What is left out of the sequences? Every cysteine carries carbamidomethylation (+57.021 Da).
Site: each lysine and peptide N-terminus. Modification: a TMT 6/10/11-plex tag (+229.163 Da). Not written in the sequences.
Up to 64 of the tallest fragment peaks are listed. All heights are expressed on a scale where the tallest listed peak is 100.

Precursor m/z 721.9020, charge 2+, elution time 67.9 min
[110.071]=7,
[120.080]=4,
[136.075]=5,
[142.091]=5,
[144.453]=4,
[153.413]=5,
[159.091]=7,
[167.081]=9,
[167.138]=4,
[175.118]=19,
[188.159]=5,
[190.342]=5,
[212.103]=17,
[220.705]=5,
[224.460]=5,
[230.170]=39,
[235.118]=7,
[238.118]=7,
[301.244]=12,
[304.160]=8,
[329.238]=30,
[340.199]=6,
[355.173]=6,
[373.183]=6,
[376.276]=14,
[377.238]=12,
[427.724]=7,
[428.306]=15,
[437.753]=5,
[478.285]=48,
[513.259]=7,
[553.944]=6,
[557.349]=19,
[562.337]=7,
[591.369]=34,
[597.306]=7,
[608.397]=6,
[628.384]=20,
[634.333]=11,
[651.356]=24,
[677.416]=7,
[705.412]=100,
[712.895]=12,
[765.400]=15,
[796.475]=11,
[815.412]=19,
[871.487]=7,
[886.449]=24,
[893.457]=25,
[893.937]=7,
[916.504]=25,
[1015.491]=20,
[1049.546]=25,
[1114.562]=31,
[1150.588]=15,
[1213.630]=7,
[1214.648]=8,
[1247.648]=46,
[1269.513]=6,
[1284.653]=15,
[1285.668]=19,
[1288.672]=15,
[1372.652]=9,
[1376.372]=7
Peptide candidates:
1. VVEAPAWAGSAR - 85%
2. VVYSDLHPQR - 10%
Different peptides fit this precursor.
Mods: only the fixed ones
Chemical formula: C62[13C]4H104N17[15N]O18
Error: +1.0 ppm
Bonds covered: 6 of 11
Precursor neutral mass: 1441.789 Da
Stretches of unproven order: P5-A6, W7-A11
Fragment matches for the leading candidate: 230.17 tag ion | 1114.56 y11 | 329.24 b1 | 886.45 y9 | 628.38 b4 | 1015.49 y10 | 175.12 y1 | 557.35 b3 | 815.41 y8 | 428.31 b2 | 712.90 parent-H2O²⁺ | 301.24 a1 | 796.48 b6 | 159.09 imm W | 355.17 internal PAW | 373.18 y4-NH3

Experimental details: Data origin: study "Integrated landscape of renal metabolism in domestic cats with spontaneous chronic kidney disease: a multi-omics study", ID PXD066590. Species sampled: Felis catus. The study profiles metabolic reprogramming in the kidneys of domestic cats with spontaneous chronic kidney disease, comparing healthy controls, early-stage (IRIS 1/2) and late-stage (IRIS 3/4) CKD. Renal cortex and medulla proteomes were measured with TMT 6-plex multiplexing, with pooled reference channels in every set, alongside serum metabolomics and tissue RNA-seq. Sample details: material: kidney medulla. Proteolysis was carried out with trypsin. Measured on Orbitrap Fusion Lumos.